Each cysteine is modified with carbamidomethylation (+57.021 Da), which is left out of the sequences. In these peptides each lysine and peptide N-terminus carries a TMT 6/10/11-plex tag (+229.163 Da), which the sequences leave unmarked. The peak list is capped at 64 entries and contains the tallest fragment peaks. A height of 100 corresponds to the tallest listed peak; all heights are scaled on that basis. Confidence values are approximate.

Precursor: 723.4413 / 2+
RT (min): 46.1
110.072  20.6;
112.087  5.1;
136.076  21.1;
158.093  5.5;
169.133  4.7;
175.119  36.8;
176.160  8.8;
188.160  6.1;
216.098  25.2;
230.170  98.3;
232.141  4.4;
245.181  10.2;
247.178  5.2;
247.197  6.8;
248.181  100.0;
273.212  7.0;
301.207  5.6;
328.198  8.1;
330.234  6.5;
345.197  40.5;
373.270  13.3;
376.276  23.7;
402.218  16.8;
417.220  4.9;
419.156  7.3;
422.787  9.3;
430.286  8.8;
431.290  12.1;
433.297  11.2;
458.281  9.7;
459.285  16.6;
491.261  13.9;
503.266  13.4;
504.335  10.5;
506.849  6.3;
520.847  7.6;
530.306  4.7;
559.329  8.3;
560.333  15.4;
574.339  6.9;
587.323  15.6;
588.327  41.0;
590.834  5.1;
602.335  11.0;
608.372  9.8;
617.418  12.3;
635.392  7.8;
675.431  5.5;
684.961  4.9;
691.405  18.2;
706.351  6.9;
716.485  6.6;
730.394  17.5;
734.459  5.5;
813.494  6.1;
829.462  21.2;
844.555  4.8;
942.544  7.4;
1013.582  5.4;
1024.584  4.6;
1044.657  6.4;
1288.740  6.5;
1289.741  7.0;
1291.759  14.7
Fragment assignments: y1+ 376.276, y2+ 433.297, y3+ 504.335, y4+ 617.418, y5+ 716.485, y8+ 1044.657, b2+ 402.218, b3+ 503.266, b4+ 602.335, b5+ 730.394, b6+ 829.462, b7+ 942.544, b8+ 1013.582, a4+ 574.339, tag ion 230.170
Top candidate: GDTVQVIAGK - secure
Modified residues: only the fixed ones
Calculated monoisotopic mass: 1444.8655 Da
Mass error: +1.7 ppm
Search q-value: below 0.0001
Source protein: Large ribosomal subunit protein uL24 (rplX, Q31L18)
Neutral mass: 1444.868 Da

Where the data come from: Biological source: Synechococcus elongatus PCC 7942 = FACHB-805. Recorded for this sample: strain: PCC 7942; method: TMT labelling, nanoLC-MS/MS Q Exactive HF-X, HCD DDA; mixed conditions: uninduced, 2 h induced, 4 h induced degron system (3 replicates each). The peptides come from proteins digested with trypsin.